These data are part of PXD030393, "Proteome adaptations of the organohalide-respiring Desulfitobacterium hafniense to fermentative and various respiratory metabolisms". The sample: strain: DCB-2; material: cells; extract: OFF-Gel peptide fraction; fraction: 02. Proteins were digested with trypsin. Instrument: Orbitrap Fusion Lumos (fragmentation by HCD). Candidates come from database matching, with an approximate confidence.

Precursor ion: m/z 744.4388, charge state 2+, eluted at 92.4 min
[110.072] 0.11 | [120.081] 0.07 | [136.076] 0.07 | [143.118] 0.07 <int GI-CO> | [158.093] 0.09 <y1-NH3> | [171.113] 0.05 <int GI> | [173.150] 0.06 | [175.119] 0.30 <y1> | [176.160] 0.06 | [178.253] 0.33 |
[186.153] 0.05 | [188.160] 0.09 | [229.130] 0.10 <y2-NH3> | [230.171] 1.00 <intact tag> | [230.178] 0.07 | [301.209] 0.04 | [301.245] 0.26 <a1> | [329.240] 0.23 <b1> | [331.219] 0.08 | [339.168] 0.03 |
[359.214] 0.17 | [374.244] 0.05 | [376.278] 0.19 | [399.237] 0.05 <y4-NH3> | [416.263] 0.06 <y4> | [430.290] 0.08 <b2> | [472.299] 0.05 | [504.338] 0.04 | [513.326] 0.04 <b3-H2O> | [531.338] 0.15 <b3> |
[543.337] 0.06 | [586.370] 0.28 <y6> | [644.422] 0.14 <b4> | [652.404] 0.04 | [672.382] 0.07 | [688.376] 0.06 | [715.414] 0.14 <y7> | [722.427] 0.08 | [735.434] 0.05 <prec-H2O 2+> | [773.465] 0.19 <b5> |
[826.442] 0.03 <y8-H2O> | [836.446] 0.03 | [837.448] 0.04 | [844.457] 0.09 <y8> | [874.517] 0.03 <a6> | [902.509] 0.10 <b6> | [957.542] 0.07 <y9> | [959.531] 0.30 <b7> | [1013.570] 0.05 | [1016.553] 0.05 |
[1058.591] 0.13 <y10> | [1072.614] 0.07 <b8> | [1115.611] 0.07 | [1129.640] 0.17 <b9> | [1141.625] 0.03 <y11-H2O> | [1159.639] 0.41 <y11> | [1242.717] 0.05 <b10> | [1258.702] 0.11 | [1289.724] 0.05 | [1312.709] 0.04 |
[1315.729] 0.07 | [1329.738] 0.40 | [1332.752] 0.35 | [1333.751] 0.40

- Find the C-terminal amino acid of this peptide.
  Arginine, i.e. R.

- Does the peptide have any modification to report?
  Yes, this peptide carries a TMT 6/10/11-plex tag on the N-terminus.

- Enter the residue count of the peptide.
  It contains 12 residues.

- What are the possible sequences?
  (+229.16)-VTTIEEGIGLAR
Conf.: high

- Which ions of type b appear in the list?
  b1, b2, b3, b4, b5, b6, b7, b8, b9 and b10.

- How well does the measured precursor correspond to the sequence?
  Theory gives m/z 744.4352; the error is then +4.9 ppm.